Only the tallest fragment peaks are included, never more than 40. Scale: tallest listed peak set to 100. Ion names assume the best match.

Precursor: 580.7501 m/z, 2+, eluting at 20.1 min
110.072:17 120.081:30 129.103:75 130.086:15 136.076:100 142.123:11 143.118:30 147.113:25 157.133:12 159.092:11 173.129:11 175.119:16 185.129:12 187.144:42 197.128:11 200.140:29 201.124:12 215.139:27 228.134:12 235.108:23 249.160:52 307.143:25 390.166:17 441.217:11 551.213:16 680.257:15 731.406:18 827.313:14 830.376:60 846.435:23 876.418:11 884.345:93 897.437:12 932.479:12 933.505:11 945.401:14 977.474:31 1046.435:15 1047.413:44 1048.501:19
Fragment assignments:
imm(Y)	136.076
y(7)	884.345
y(1)-H2O	129.103
a(2)	249.160
y(8)	1047.413
imm(F)	120.081
y(1)	147.113
y(2)	307.143
y(4)	551.213
y(5)	680.257
y(1)-NH3	130.086
y(6)	827.313
Peptide call: IYGFEDEC[+57.0215]K - very strong
Molecular formula: C51H73N11O18S
Precursor error: +0.1 ppm
Backbone bonds with an ion: 7 of 8
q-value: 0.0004
Protein: Serine/threonine-protein phosphatase T (PPT1, P53043)
Location: 319-327
Species: Saccharomyces cerevisiae
Precursor neutral mass: 1159.486 Da

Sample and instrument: Origin (species): Saccharomyces cerevisiae. The sample: material: affinity-purified protein complexes from cell lysate; medium: YPD rich medium; time: grown to OD600 1.0; extract: anti-FLAG or IgG bead affinity purification, on-bead trypsin digest. Enzymatic digestion was performed using trypsin. Acquisition details: instrument Q Exactive HF, fragmentation HCD.